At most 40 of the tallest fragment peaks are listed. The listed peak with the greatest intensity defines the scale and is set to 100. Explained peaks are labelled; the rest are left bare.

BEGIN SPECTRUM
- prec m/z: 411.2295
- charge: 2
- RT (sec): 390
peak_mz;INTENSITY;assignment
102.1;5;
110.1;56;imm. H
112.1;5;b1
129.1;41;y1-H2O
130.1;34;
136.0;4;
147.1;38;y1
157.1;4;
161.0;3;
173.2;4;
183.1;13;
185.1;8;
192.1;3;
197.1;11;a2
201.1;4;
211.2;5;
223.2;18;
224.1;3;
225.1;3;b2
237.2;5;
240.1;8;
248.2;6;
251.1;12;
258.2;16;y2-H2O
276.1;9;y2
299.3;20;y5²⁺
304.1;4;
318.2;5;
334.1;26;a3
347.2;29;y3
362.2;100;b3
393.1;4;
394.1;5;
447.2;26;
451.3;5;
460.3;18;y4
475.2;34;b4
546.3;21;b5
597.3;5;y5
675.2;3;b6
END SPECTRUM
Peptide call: [Gln->pyro-Glu]-QLHIAEK 0.99
Chemical formula: C37H60N10O11
Precursor error: +0.2 ppm
Matched intensity: 70%
Backbone bonds with an ion: 6 of 6
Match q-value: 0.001
Order taken from the database: none

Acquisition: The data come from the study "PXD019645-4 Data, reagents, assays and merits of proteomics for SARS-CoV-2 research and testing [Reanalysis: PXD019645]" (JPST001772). Protein digestion was performed with trypsin. The data come from Orbitrap Fusion Lumos. MS2 resolution: low (0.5 m/z tolerance).